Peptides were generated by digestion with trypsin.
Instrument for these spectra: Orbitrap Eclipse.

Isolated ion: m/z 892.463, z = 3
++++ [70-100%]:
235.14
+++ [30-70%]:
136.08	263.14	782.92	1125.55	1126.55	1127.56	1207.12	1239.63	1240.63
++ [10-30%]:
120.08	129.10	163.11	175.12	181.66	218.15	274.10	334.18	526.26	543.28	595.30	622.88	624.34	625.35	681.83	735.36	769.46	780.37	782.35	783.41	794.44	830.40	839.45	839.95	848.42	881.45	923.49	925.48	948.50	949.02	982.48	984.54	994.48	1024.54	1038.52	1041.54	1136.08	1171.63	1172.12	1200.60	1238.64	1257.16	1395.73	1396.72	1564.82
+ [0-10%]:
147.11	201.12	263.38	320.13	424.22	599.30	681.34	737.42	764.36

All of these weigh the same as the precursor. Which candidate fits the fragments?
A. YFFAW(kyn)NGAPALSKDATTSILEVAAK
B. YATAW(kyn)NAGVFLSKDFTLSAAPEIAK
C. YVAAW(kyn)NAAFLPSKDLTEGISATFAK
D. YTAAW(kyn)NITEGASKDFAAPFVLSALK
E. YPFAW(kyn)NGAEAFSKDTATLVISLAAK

Which one? C, YVAAW(kyn)NAAFLPSKDLTEGISATFAK. The number of matched b and y ions is 2 for A, 3 for B, 17 for C, 2 for D and 2 for E.

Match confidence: high
Annotation:
| m/z | ion |
|---|---|
| 147.11 | y(1) |
| 218.15 | y(2) |
| 624.34 | y(6) |
| 737.42 | y(7) |
| 794.44 | y(8) |
| 923.49 | y(9) |
| 1024.54 | y(10) |
| 1564.82 | y(15) |
| 782.92 | y(15) 2+ |
| 839.45 | y(16) 2+ |
| 948.50 | y(18) 2+ |
| 1136.08 | y(21) 2+ |
| 1207.12 | y(23) 2+ |
| 263.14 | b(2) |
| 334.18 | b(3) |
| 595.30 | b(5) |
| 780.37 | b(7) |
| 129.10 | y(1)-H2O |
| 201.12 | y(2)-NH3 |
| 1127.56 | y(21)-NH3 2+ |
| 235.14 | a(2) |
| 120.08 | Imm-F |
| 136.08 | Imm-Y |
| 839.95 | y(16) 2+ isotope |